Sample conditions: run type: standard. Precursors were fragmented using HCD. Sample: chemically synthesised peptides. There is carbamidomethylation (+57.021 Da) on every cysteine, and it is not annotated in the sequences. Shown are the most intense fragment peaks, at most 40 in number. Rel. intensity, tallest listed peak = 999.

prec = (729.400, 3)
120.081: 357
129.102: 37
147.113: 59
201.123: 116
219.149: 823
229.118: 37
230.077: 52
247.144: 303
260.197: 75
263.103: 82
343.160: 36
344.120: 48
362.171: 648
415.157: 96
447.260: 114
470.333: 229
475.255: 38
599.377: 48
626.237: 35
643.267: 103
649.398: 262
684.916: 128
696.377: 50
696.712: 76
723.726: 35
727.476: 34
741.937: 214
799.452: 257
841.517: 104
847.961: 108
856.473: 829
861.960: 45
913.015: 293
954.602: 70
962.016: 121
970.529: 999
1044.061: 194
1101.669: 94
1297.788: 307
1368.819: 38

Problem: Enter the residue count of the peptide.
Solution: 19 residues in total.

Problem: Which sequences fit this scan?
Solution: VFDINDNAPVFLNKEPLLK - 0.99

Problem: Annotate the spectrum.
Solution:
imm F 120.081
y1-18 129.102
y1 147.113
int(DI-28) 201.123
a2 219.149
int(DI) 229.118
int(ND) 230.077
b2 247.144
y2 260.197
int(FD) 263.103
int(DIN) 343.160
int(NDN) 344.120
b3 362.171
int(NDNA) 415.157
a4 447.260
y4 470.333
b4 475.255
y5 599.377
y11(2+) 649.398
y12(2+) 684.916
y18(3+) 696.377
y18(3+) 13C 696.712
precursor-17(3+) 723.726
y6 727.476
y13(2+) 741.937
y14(2+) 799.452
y7 841.517
y15-17(2+) 847.961
y15(2+) 856.473
y16(2+) 913.015
y8 954.602
y17-17(2+) 962.016
y17(2+) 970.529
y18(2+) 1044.061
y9 1101.669
y11 1297.788
y12 1368.819